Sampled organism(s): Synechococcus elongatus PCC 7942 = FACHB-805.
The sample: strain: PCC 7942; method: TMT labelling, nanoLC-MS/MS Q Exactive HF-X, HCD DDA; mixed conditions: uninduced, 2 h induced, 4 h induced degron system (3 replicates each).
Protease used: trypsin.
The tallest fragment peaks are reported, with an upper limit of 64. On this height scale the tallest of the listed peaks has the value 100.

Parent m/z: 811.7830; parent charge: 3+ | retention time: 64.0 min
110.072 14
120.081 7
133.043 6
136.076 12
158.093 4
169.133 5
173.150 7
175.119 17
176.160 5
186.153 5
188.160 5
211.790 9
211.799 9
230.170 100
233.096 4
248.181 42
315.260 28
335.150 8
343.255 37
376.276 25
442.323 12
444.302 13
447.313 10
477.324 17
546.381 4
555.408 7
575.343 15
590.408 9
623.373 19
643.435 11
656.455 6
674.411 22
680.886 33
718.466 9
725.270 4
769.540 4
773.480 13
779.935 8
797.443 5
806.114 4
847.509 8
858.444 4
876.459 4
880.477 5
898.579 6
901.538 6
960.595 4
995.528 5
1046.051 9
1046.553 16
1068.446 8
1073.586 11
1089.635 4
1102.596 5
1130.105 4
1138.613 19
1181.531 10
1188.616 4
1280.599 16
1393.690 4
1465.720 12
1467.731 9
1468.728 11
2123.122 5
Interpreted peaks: 376.276 (y1 +K[TMT6plex]); 477.324 (y2 +T); 590.408 (y3 +I); 718.466 (y4 +Q); 847.509 (y5 +E); 960.595 (y6 +I); 1089.635 (y7 +E); 623.373 (y8^2+ +R); 680.886 (y9^2+ +D); 880.477 (y13^2+); 995.528 (y15^2+ +MV); 1046.051 (y16^2+ +T); 343.255 (b1 +[TMT6plex]-I); 444.302 (b2 +T); 575.343 (b3 +M); 674.411 (b4 +V); 773.480 (b5 +V); 901.538 (b6 +Q); 1073.586 (b8 +GD); 1188.616 (b9 +D); 858.444 (b13^2+); 315.260 (a1); 806.114 (p-17^3+); 230.170 (cleaved tag); 1046.553 (y16^2+ iso1)
Plausible peptides:
1) [TMT6plex]-ITMVVQGDDREIEQITK[TMT6plex] (confident)
Formula: C99[13C]8H183N25[15N]2O34S
Monoisotopic mass: 2432.3351 Da
Precursor mass error: -3.2 ppm
Share of listed intensity explained: 55%
Protein match: Acetolactate synthase small subunit (Synpcc7942_2434, Q31KF5)
Neutral mass: 2432.327 Da
Order not fixed by the main ion series: G7-D8